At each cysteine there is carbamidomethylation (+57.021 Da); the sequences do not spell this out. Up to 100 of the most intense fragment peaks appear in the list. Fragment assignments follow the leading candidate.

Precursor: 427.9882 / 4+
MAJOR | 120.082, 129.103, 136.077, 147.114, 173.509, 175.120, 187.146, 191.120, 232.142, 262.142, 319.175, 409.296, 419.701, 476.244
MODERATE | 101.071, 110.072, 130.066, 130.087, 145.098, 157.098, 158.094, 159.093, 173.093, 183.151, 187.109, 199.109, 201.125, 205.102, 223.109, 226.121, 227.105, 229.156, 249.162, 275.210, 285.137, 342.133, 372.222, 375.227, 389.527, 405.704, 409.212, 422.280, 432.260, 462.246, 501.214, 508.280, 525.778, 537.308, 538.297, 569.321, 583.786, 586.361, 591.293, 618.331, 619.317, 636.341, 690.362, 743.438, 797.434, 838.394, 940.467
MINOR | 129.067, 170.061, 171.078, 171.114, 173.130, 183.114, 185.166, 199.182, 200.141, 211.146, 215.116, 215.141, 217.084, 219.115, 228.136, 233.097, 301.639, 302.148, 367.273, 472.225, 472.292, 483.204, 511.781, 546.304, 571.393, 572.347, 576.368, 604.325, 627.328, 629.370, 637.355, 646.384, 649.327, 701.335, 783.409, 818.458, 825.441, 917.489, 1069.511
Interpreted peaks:
101.071: imm(Q)
110.072: imm(H)
158.094: y1-NH3
175.120: y1
205.102: a2
215.116: y2-NH3
232.142: y2
233.097: b2
302.148: y3-NH3
319.175: y3
419.701: b7 2+
432.260: y4
472.225: MKPD internal
476.244: b8 2+
525.778: b9 2+
546.304: y5
591.293: PDQHL internal
690.362: PDQHLV internal
701.335: b6
838.394: b7
Sequences that fit:
#1 TMKPDQHLVINISGR (secure)
Modifications: none; Calculated monoisotopic mass: 1707.9090 Da; Precursor mass error: +8.6 ppm; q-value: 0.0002; Source protein: Tryptophan synthase (TRP5, P00931); Position in protein: 662-676; Protein's organism: Saccharomyces cerevisiae; Precursor neutral mass: 1707.924 Da

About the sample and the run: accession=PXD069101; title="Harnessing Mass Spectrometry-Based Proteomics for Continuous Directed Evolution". The sample under study is from Saccharomyces cerevisiae. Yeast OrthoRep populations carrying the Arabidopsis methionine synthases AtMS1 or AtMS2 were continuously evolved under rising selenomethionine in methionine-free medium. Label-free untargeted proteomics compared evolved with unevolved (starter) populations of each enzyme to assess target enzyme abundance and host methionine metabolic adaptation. Recorded for this sample: method: nano C18 LC, Orbitrap Fusion DDA, label-free. Peptides were produced with trypsin as the protease. MS2 fragmentation method: HCD.